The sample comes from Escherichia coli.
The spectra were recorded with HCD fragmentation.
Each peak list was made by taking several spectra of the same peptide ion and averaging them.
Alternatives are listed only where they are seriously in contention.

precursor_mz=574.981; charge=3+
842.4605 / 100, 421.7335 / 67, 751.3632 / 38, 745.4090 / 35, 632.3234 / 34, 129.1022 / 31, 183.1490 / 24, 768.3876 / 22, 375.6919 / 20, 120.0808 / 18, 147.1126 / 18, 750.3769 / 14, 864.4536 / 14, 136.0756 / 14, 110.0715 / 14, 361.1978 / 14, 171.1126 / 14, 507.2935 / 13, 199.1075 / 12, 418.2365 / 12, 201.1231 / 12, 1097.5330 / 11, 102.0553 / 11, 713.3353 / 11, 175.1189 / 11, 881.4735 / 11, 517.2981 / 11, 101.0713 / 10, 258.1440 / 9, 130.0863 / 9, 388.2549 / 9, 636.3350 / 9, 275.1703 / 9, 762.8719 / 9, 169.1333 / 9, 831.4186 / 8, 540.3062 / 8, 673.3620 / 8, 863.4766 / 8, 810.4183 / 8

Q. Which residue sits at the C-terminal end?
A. Lysine (K)

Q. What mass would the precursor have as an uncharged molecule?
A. Multiplying (m/z − 1.00728) by 3 gives a neutral mass of 1721.921 Da.

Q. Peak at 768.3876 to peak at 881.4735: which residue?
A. Between the peaks lies a gap of 113.0859, matching leucine or isoleucine (L/I), for which the residue mass is 113.0841.

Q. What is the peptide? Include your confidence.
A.
1) QGKPLEDLPLS(+27.99)ELQK	very high, 99%

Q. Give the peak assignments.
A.
147.1126 y1
275.1703 y2
388.2549 y3
517.2981 y4
632.3234 y5
745.4090 y6
842.4605 y7
421.7335 y7(2+)
768.3876 b7
881.4735 b8
129.1022 y1-H2O
130.0863 y1-NH3
258.1440 y2-NH3
507.2935 b5-NH3
636.3350 b6-NH3
750.3769 b7-H2O
751.3632 b7-NH3
375.6919 b7-H2O(2+)
101.0713 a1
102.0553 imm. E

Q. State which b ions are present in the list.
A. b7 and b8.

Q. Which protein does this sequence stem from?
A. Argininosuccinate lyase (argH, P11447), residues 398 to 412.